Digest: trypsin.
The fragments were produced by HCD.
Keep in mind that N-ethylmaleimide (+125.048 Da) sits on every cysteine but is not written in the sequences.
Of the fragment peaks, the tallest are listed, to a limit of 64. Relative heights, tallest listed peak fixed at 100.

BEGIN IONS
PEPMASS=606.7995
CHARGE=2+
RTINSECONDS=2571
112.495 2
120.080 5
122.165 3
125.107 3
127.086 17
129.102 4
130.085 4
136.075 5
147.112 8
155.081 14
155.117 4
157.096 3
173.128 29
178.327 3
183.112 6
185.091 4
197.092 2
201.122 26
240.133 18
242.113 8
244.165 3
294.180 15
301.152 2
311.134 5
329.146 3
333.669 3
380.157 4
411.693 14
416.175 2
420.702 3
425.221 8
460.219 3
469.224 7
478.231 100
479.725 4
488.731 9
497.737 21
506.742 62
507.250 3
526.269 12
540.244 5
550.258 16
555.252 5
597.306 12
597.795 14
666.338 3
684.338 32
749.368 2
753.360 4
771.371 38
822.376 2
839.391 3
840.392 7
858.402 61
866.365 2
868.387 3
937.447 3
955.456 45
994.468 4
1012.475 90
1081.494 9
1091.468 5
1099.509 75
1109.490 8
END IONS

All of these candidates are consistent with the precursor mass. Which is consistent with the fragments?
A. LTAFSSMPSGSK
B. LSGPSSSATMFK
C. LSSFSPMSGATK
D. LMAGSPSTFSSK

Selected: B, LSGPSSSATMFK. Matched b and y ions per candidate: 3 for A, 15 for B, 6 for C and 5 for D.

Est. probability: 0.99
Labelled peaks:
478.231,y9^2
1012.475,y10
1099.509,y11
506.742,y10^2
858.402,y8
955.456,y9
771.371,y7
684.338,y6
173.128,a2
201.122,b2
497.737,y10-18^2
240.133,b3-18
127.086,internal GP-28
550.258,y11^2
294.180,y2
155.081,internal GP
597.795,prec-18^2
526.269,y4
597.306,y5
1081.494,y11-18
147.112,y1
425.221,y3
242.113,internal SGP
840.392,y8-18
469.224,y9-18^2
183.112,b2-18
120.080,imm F
994.468,y10-18
185.091,internal PS
753.360,y7-18
130.085,y1-17
129.102,y1-18
329.146,internal SGPS
420.702,y8-18^2
937.447,y9-18
333.669,y6-18^2
157.096,internal PS-28